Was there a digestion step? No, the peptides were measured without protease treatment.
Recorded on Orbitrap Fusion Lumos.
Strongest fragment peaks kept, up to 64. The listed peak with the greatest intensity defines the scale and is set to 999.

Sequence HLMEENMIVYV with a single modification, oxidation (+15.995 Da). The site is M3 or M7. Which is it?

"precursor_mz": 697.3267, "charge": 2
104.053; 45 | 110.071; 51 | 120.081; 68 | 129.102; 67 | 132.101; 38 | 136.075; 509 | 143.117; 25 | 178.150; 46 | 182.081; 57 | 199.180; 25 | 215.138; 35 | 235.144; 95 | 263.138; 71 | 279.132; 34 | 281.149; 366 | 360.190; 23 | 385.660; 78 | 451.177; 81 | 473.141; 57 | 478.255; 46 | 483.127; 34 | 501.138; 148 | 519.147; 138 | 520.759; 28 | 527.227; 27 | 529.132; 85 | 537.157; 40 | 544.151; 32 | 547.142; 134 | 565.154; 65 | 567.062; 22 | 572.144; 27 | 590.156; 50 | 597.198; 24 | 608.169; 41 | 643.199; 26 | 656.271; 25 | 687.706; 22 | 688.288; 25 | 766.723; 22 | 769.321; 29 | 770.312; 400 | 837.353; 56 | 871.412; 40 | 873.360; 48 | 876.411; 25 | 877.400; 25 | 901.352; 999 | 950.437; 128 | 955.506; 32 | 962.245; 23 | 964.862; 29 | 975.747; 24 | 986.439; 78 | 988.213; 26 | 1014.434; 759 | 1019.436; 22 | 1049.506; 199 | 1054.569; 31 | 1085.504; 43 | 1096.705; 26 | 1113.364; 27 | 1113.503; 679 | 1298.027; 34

The modification resides on M3; written in full, HLM[+15.9949]EENMIVYV. b6 2+ at 385.660, b4 at 527.227 and b6 at 770.312 can be matched with the modification on M3, but not with it on M7.

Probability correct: 0.98
Ion assignments:
901.352 → b7
1014.434 → b8
1113.503 → b9
136.075 → imm(Y)
770.312 → b6
281.149 → y2
1049.506 → b9-CH4SO
950.437 → b8-CH4SO
451.177 → b7 2+
986.439 → a8
385.660 → b6 2+
263.138 → y2-H2O
837.353 → b7-CH4SO
110.071 → imm(H)
873.360 → a7
104.053 → imm(M)
1085.504 → a9
527.227 → b4
656.271 → b5